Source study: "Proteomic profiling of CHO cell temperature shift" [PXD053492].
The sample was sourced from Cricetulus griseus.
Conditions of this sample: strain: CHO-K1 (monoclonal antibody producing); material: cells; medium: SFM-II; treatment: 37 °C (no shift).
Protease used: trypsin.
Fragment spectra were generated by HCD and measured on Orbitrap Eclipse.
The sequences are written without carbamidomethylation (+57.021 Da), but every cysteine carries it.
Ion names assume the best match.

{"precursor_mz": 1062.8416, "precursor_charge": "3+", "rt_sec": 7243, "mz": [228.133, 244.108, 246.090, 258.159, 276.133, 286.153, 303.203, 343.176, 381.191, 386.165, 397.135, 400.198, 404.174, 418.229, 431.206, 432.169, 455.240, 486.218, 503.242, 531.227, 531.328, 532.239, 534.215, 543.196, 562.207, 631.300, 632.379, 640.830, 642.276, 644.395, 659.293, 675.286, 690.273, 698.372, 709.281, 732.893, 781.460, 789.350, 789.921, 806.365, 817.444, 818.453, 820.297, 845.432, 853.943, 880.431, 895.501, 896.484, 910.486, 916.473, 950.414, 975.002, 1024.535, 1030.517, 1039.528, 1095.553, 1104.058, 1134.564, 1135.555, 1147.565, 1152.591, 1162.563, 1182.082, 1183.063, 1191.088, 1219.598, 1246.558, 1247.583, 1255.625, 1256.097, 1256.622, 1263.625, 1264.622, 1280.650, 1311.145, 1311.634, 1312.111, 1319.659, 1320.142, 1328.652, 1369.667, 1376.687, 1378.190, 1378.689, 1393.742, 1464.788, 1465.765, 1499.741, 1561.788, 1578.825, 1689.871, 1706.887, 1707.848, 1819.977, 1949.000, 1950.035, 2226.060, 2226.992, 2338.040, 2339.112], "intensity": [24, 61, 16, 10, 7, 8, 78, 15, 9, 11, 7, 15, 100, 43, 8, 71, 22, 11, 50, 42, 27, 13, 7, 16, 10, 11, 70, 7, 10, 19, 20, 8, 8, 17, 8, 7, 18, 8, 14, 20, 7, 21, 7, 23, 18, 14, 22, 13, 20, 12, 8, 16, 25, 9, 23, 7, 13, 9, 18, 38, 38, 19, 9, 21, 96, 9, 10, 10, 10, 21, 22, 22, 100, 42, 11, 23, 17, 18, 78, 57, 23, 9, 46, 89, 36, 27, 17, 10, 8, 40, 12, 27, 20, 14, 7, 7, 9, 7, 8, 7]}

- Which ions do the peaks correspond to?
  y3 +GVK: 303.20
y4 +D: 418.23
y6 +II: 644.40
y7 +H: 781.46
y8 +N: 895.50
y9 +E: 1024.54
y10 +Q: 1152.59
y11 +Q: 1280.65
y11++: 640.83
y12 +L: 1393.74
y13 +A: 1464.79
y13++: 732.89
y14 +N: 1578.83
y14++: 789.92
y15 +Q: 1706.89
y15++: 853.94
y16 +L: 1819.98
y16++: 910.49
y17 +E: 1949.00
y17++: 975.00
y18++ +E: 1039.53
y19++ +E: 1104.06
y20++ +S: 1147.57
y21++ +S: 1191.09
y22++ +F: 1264.62
y23++ +Q: 1328.65
y24++ +V: 1378.19
y26++ +GW: 1499.74
b3 +GMG: 246.09
b4 +W: 432.17
b6 +VQ: 659.29
b7 +F: 806.37
y10-NH3: 1135.56
y11-NH3: 1263.63
y14-NH3: 1561.79
y15-NH3: 1689.87
y15-NH3++: 845.43
y18-H2O++: 1030.52
y19-NH3++: 1095.55
y21-H2O++: 1182.08
y22-H2O++: 1255.63
y22-NH3++: 1256.10
y23-H2O++: 1319.66
y23-NH3++: 1320.14
y24-NH3++: 1369.67
b6-NH3: 642.28
b7-NH3: 789.35
a4: 404.17
a6: 631.30
int(VQ): 228.13
int(GW): 244.11
int(WV-CO): 258.16
int(QF): 276.13
int(WV): 286.15
int(GWV): 343.18
int(QQE): 386.17
y24++ M+1: 1378.69

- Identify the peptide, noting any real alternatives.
  #1 GMGWVQFSSEEELQNALQQENHIIDGVK, probability 99%

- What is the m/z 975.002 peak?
  m/z 975.002 is assigned as y17++, that is, the last 17 residues (ELQNALQQENHIIDGVK), charge 2+.

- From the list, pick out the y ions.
  y3, y4, y6, y7, y8, y9, y10, y11, y12, y13, y14, y15, y16, y17, y18, y19, y20, y21, y22, y23, y24 and y26.

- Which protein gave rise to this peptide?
  SRA stem-loop-interacting RNA-binding protein, mitochondrial isoform X1 (Slirp, A0A9J7JPW5), residues 61 to 88.

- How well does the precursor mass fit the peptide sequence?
  A theoretical m/z of 1062.8435 puts the error at -1.8 ppm.